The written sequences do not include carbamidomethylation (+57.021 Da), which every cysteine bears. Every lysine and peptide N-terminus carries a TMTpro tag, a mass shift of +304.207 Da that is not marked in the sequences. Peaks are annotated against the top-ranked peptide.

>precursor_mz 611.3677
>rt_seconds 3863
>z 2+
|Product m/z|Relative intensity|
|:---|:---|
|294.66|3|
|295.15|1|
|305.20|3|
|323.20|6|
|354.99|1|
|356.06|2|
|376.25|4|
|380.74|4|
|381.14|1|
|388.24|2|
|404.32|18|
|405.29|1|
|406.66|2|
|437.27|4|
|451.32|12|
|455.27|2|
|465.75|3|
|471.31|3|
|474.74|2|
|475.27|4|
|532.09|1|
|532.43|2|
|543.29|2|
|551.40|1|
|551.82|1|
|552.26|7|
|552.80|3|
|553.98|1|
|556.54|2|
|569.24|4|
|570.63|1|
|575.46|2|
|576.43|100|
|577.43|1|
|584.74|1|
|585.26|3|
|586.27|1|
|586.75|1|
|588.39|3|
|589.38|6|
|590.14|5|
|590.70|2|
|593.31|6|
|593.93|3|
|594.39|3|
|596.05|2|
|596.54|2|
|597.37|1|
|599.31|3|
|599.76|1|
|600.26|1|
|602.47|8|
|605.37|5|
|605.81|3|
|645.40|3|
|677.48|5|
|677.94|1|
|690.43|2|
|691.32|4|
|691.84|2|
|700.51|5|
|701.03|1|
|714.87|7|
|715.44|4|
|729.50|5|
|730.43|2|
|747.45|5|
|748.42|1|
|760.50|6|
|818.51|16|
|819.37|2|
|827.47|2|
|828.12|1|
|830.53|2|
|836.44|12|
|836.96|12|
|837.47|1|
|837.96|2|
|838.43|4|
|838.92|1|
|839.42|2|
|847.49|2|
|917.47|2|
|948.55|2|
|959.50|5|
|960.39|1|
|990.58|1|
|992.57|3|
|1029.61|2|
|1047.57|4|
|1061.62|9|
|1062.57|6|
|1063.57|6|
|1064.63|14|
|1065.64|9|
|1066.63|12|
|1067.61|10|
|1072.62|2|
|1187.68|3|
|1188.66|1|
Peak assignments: 593.31 y5; 690.43 y6; 747.45 y7; 818.51 y8; 404.32 b1; 475.27 b2; 700.51 b5; 847.49 b6; 948.55 b7; 1047.57 b8; 576.43 y5-17; 729.50 y7-18; 376.25 a1; 405.29 b1+i; 577.43 y5-17+i; 748.42 y7+i; 819.37 y8+i
Best hit: VAGPAFTVR
Posterior probability: 0.99
Other possibilities: none in contention
Modifications: only the fixed ones
Molecular formula: C50[13C]7H93N13[15N]2O14
Mass error: +0.5 ppm
Matched intensity: 38%
Cleavages seen: 8 of 8
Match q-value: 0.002
Source protein: Putative 4-hydroxy-4-methyl-2-oxoglutarate aldolase (KY5_8069c, A0A291QNE8)
Protein positions: 42-50
Measured neutral mass: 1220.721 Da
Order not shown by the fragments: none

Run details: Organism(s): Streptomyces formicae. enzyme=trypsin. The spectra come from Orbitrap Eclipse, and fragmentation was by CID. Fragment masses are of low resolution, good to about 0.5 m/z.